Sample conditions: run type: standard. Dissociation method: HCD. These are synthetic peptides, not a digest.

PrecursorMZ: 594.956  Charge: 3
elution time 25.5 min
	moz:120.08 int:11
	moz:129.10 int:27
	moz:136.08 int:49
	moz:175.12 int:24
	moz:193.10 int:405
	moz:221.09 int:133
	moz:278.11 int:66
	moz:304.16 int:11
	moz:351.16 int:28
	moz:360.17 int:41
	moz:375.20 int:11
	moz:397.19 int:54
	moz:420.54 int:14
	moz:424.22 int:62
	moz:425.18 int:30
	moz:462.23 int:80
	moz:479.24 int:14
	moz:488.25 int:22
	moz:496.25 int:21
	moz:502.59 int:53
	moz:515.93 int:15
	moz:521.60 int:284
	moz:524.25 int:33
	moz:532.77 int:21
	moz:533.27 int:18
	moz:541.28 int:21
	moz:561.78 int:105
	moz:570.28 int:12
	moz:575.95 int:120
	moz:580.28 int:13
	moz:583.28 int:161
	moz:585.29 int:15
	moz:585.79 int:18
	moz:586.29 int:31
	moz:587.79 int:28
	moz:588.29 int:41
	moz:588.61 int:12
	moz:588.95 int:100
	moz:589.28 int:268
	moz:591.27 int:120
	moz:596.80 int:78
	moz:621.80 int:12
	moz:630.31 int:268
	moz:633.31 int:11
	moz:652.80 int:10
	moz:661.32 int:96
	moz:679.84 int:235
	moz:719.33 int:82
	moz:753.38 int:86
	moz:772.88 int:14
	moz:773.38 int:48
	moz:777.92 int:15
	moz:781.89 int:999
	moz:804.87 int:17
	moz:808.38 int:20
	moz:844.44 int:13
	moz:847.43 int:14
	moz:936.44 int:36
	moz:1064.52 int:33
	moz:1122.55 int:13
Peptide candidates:
1. GYGFVHFQKQESAER (confidence 99%)
Modifications: none | Formula: C80H115N23O24 | Theoretical neutral mass: 1781.8485 Da | Matched intensity: 89% | Cleavages seen: 14 of 14
Explained peaks:
immonium F	120.08
immonium Y	136.08
y1	175.12
a2	193.10
b2	221.09
b3	278.11
y2	304.16
y6-H2O++	351.16
y6++	360.17
y3	375.20
a4	397.19
y7++	424.22
b4	425.18
y4	462.23
y8-H2O++	479.24
y8++	488.25
a5	496.25
y12+++	502.59
y13+++	521.60
b5	524.25
y9++	561.78
y14+++	575.95
b10-H2O++	587.79
b10-H2O++ M+1	588.29
precursor-H2O+++	588.95
precursor-NH3+++	589.28
y5	591.27
b10++	596.80
y10-NH3++	621.80
y10++	630.31
b11-NH3++	652.80
y11++	679.84
y6	719.33
y12++	753.38
y13-H2O++	772.88
y13-NH3++	773.38
y13++	781.89
b14++	804.87
b7	808.38
y7	847.43
b8	936.44
b9	1064.52
y9	1122.55